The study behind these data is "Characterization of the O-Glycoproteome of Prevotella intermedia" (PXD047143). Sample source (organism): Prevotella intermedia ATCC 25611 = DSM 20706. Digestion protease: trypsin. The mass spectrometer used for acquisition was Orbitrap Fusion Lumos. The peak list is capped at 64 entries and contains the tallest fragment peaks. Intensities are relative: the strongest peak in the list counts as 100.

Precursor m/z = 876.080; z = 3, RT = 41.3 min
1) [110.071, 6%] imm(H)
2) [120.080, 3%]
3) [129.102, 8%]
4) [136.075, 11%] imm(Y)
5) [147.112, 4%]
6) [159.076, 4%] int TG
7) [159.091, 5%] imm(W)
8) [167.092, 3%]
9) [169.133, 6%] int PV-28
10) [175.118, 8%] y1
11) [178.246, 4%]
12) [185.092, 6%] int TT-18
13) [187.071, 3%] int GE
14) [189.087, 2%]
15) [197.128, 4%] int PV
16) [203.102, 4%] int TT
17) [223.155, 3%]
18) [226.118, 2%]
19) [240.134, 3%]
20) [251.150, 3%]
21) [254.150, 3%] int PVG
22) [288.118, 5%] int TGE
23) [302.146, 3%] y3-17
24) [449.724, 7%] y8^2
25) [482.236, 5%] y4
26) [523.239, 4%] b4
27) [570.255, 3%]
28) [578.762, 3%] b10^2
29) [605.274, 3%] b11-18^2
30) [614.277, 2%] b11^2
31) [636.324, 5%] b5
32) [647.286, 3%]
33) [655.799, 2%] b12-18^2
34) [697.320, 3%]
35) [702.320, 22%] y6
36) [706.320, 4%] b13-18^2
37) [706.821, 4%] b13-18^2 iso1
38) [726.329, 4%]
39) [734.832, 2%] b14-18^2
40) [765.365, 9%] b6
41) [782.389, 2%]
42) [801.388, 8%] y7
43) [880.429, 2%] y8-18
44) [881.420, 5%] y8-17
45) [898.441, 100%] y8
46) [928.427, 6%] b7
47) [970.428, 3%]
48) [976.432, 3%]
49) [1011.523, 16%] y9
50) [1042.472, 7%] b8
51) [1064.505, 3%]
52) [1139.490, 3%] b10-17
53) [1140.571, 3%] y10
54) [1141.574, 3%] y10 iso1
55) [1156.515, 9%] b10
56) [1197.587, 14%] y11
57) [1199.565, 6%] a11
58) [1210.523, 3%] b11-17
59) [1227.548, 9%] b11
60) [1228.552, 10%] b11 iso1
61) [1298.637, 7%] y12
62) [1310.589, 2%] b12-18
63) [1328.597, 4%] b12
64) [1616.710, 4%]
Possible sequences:
#1 WAAH[Carbamidomethyl]IEYNGGATTGELPVGYYGSR (45%)
#2 [Carbamidomethyl]-WAAHIEYNGGATTGELPVGYYGSR (25%)
#3 other (30%)
The peaks do not settle the modification site.
Observed mass: 2625.218 Da